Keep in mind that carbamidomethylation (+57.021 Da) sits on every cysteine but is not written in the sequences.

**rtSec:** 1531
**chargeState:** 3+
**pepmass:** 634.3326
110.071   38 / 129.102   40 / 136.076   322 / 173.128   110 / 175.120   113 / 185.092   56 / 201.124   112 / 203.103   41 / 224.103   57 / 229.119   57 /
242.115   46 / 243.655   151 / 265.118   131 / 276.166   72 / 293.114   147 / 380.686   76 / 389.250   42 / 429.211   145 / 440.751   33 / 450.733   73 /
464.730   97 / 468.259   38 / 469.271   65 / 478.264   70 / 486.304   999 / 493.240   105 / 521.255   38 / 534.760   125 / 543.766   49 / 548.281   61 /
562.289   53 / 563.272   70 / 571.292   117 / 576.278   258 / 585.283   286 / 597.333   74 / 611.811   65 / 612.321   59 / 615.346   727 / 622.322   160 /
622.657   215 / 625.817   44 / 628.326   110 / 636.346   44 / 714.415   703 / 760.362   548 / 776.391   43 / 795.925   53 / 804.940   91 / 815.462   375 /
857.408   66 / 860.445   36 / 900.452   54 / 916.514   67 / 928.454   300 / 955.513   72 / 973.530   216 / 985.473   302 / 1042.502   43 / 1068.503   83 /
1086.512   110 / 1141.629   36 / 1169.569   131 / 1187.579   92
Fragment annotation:
  175.120 y1
  276.166 y2
  389.250 y3
  486.304 y4
  243.655 y4^2+
  615.346 y5
  714.415 y6
  815.462 y7
  916.514 y8
  973.530 y9
  1141.629 y11
  804.940 y15^2+
  293.114 b2
  548.281 b4
  760.362 b6
  380.686 b6^2+
  857.408 b7
  429.211 b7^2+
  928.454 b8
  464.730 b8^2+
  985.473 b9
  493.240 b9^2+
  1086.512 b10
  543.766 b10^2+
  1187.579 b11
  597.333 y5-H2O
  955.513 y9-H2O
  478.264 y9-H2O^2+
  1068.503 b10-H2O
  534.760 b10-H2O^2+
  1169.569 b11-H2O
  585.283 b11-H2O^2+
  265.118 a2
  900.452 a8
  628.326 parent-H2O^3+
  173.128 int. TV-CO
  185.092 int. TT-H2O
  201.124 int. TV
  203.103 int. TT
  229.119 int. EV
  468.259 int. VRPD
  136.076 Imm-Y
Putative IDs: {"YEVRPDPAGTTVEPITR": "99%"}
Theoretical neutral mass: 1899.9690 Da; Error: +3.6 ppm; Cleavages seen: 13 of 16; Order not shown by the fragments: Y1-E2, V3-R4, P5-D6

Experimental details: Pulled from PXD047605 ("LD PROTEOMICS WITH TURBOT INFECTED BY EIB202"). Source species: Scophthalmus maximus. Sample conditions: material: liver lipid droplets; time: 48 hours post-injection; treatment: PBS injection (control). The proteins had been digested by trypsin. Fragmentation was carried out by HCD, with Q Exactive HF as the instrument.